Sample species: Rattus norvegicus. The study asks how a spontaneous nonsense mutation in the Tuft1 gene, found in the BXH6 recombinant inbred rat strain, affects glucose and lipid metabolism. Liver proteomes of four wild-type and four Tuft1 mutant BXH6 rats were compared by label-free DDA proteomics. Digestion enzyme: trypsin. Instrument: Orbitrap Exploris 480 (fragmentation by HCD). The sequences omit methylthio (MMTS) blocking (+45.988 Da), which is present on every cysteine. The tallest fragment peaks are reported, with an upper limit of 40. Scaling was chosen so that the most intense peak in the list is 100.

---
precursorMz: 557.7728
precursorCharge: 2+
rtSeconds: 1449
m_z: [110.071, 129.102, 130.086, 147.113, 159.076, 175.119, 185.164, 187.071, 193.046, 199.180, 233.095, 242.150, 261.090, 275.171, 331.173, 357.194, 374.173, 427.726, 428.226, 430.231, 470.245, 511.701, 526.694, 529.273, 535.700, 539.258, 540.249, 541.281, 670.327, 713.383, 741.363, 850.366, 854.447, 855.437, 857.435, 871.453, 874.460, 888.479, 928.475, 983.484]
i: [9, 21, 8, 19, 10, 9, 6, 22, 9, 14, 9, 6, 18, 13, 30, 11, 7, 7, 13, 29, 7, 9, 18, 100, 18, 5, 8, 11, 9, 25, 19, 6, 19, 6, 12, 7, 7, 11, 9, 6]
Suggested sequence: MELAEAHSAR
Posterior probability: 99%
Modified residues: none
Molecular formula: C45H75N15O16S
Share of listed intensity explained: 22%
Bond coverage: 7 of 9
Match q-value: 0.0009
Taxon: Rattus norvegicus
Observed mass: 1113.531 Da
Order not fixed by the main ion series: H7-A9
Ions assigned: 741.363 [y7]; 854.447 [y8]; 261.090 [b2]; 541.281 [y5]; 670.327 [y6]; 175.119 [y1]; 233.095 [a2]; 110.071 [imm. H]; 427.726 [y8^2+]; 374.173 [b3]; 470.245 [y4]; 983.484 [y9]